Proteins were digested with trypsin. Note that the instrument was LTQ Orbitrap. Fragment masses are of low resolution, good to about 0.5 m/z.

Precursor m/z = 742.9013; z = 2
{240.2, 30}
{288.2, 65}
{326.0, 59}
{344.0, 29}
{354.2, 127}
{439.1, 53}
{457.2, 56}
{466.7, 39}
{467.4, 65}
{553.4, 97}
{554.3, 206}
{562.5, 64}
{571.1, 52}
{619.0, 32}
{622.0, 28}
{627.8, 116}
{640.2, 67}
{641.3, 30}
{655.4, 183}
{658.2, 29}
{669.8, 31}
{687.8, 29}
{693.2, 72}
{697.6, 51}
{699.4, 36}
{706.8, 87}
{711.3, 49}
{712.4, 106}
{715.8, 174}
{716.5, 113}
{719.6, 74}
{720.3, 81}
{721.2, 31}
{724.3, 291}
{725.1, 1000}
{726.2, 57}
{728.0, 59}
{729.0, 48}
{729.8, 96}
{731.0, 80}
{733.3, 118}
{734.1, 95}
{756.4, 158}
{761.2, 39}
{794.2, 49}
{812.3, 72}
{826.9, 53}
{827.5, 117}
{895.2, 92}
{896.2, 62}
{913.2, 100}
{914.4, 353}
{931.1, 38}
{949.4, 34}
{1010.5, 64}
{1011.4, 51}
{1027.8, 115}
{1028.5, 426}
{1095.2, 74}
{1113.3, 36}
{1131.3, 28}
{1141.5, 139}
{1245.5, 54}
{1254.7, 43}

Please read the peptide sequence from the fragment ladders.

Precursor m/z = 742.9013, charge = 2+, neutral mass = 1483.788 Da.

y series, C-terminal end first, starting from the mass of water plus a proton (19.018):
y? 240.2: +221.2 = an unread stretch
y? 354.2: +114.0 = N
y? 467.4: +113.2 = L/I
y? 554.3: +86.9 = S
y? 655.4: +101.1 = T
y? 756.4: +101.0 = T
y? 827.5: +71.1 = A
y? 914.4: +86.9 = S
y? 1028.5: +114.1 = N
y? 1254.7: +226.2 = perhaps E + P, or L/I + L/I (order unknown)
From the last y ion to the intact peptide (MH+): 230.1 = perhaps D + D, or E + T, or M + V (order unknown)

b series from the N-terminal end, starting value H+ (1.007):
b? 457.2: +456.2 = an unread stretch
b? 658.2: +201.0 = perhaps N + S (order unknown)
b? 1245.5: +587.3 = an unread stretch
End of the b ladder to MH+ - H2O: 221.3 = an unread stretch

The steps fix <gap 230.1><gap 226.2>NSATTSLN<gap 221.2>, where a mass stands for residues that they leave open. Any L could be I.

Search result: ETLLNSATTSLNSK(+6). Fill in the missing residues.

- ET: calculated 230.090, observed 230.1
- LL: calculated 226.168, observed 226.2
- SK(+6): calculated 221.147, observed 221.2
The whole peptide comes to 1483.783 Da, against 1483.788 measured.

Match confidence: almost certain
Assigned peaks: 240.2 = y2; 354.2 = y3; 467.4 = y4; 554.3 = y5; 655.4 = y6; 756.4 = y7; 827.5 = y8; 914.4 = y9; 1028.5 = y10; 1254.7 = y12; 627.8 = y12++; 457.2 = b4; 658.2 = b6; 1245.5 = b12; 1010.5 = y10-H2O; 553.4 = b5-H2O; 711.3 = b7-H2O; 712.4 = b7-NH3; 812.3 = b8-H2O